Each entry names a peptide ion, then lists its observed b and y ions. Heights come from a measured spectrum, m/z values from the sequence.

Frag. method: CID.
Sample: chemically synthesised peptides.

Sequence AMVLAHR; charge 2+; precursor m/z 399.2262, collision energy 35
175.119 61 y1
203.085 61 b2
248.653 4 y4^2
298.187 89 y5^2
302.153 42 b3
312.170 27 b6^2
312.178 27 y2
363.708 26 y6^2
383.215 77 y3
415.237 8 b4
486.274 7 b5
496.299 100 y4
595.367 99 y5
623.333 9 b6
726.408 2 y6

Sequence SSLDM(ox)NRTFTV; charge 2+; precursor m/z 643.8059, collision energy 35
219.134 28 y2
288.155 1 b3
312.179 1 y5^2
366.202 8 y3
369.201 1 y6^2
403.182 7 b4
442.718 1 y7^2
461.208 3 b8^2
467.250 8 y4
500.232 2 y8^2
534.743 16 b9^2
550.218 7 b5
556.774 29 y9^2
585.266 100 b10^2
600.290 4 y10^2
623.351 8 y5
664.261 2 b6
737.394 11 y6
820.362 26 b7
884.429 11 y7
921.409 28 b8
999.456 16 y8
1068.478 85 b9
1112.541 1 y9
1169.526 3 b10
1199.573 1 y10

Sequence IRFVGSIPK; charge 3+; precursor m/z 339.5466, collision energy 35
122.586 1 y2^2
135.600 1 b2^2
147.113 3 y1
179.128 2 y3^2
209.134 3 b3^2
222.644 9 y4^2
244.166 2 y2
251.155 32 y5^2
258.668 28 b4^2
270.192 10 b2
287.179 20 b5^2
300.689 2 y6^2
330.695 15 b6^2
357.250 19 y3
374.224 11 y7^2
387.237 10 b7^2
417.261 30 b3
435.763 1 b8^2
444.282 43 y4
452.274 15 y8^2
501.303 100 y5
516.329 34 b4
573.351 9 b5
600.372 1 y6
660.383 11 b6
747.440 1 y7
773.467 1 b7

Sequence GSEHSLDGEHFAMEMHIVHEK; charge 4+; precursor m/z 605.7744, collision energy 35
171.432 1 y4^3
206.085 1 b4^2
207.111 1 y3^2
209.127 1 y5^3
274.103 2 b3
276.155 7 y2
298.494 2 y7^3
306.143 2 b6^2
313.187 1 y5^2
341.508 4 y8^3
350.481 3 b10^3
381.716 19 y6^2
385.188 5 y9^3
392.167 1 b8^2
411.162 11 b4
413.214 10 y3
423.183 2 b12^3
447.237 68 y7^2
498.194 44 b5
503.576 39 y12^3
511.758 16 y8^2
512.283 32 y4
525.218 29 b10^2
546.590 6 y13^3
553.557 5 b15^3
565.597 73 y14^3
577.278 22 y9^2
599.244 21 b16^3
611.278 4 b6
612.797 7 y10^2
625.367 35 y5
634.271 13 b12^2
636.938 16 b17^3
641.634 8 y16^3
669.961 8 b18^3
670.645 48 y17^3
686.331 47 y11^2
699.791 8 b13^2
715.647 22 b19^3
716.331 40 y18^3
726.305 48 b7
758.662 44 b20^3
759.346 47 y19^3
762.426 13 y6
764.312 100 b14^2
783.327 8 b8
788.356 8 y20^3
819.382 3 y13^2
829.832 39 b15^2
847.893 5 y14^2
893.466 4 y7
898.362 13 b16^2
912.369 13 b9
954.904 4 b17^2
961.948 2 y16^2
1004.438 11 b18^2
1005.464 10 y17^2
1022.509 3 y8
1049.428 1 b10
1072.968 1 b19^2
1073.994 1 y18^2
1138.515 1 y19^2
1153.549 1 y9
1196.497 1 b11
1224.586 1 y10
1267.534 1 b12
1371.655 1 y11
1658.657 1 b15

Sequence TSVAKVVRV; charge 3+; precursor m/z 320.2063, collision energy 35
118.086 1 y1
137.597 1 y2^2
187.132 1 y3^2
189.087 20 b2
236.666 11 y4^2
244.147 2 b5^2
274.187 2 y2
288.155 1 b3
293.682 1 b6^2
300.713 4 y5^2
336.232 13 y6^2
343.216 1 b7^2
359.193 2 b4
373.256 7 y3
385.766 100 y7^2
421.266 1 b8^2
429.282 54 y8^2
472.324 5 y4
487.287 2 b5
586.356 1 b6
600.419 1 y5
671.456 1 y6

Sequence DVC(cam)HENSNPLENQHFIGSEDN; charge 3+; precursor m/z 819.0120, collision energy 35
248.088 2 y2
321.121 1 b5^2
375.133 1 b3
377.130 2 y3
378.142 1 b6^2
421.659 1 b7^2
464.162 2 y4
478.680 1 b8^2
512.192 1 b4
521.184 14 y5
527.206 4 b9^2
580.752 1 y10^2
583.748 2 b10^2
634.268 4 y6
641.235 10 b5
645.273 1 y11^2
648.270 5 b11^2
701.815 1 y12^2
705.291 4 b12^2
750.342 10 y13^2
755.278 3 b6
769.320 7 b13^2
781.336 3 y7
807.363 9 y14^2
837.850 4 b14^2
842.310 1 b7
850.879 1 y15^2
907.901 1 y16^2
911.384 12 b15^2
918.395 3 y8
956.353 8 b8
967.926 100 b16^2
972.422 1 y17^2
996.437 15 b17^2
1039.953 18 b18^2
1040.951 10 y18^2
1046.454 1 y9
1053.405 1 b9
1104.474 29 b19^2
1120.967 1 y19^2
1160.497 4 y10
1161.988 14 b20^2
1166.490 1 b10
1170.501 1 y20^2
1289.539 2 y11
1295.532 1 b11
1402.623 1 y12
1409.575 1 b12
1499.676 1 y13
1537.634 1 b13
1821.761 1 b15

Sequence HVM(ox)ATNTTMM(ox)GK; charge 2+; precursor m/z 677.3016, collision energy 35
204.134 2 y2
237.135 33 b2
335.652 1 b6^2
351.170 7 y3
384.170 3 b3
386.176 1 b7^2
399.678 1 y7^2
450.202 1 y8^2
455.207 5 b4
482.210 6 y4
485.720 1 y9^2
502.220 1 b9^2
556.255 4 b5
559.238 2 y10^2
575.738 1 b10^2
583.258 7 y5
608.772 14 y11^2
670.298 5 b6
684.305 3 y6
771.345 4 b7
798.348 9 y7
872.393 7 b8
899.396 14 y8
970.433 30 y9
1003.434 13 b9
1117.469 100 y10
1150.469 11 b10
1207.490 4 b11
1216.537 10 y11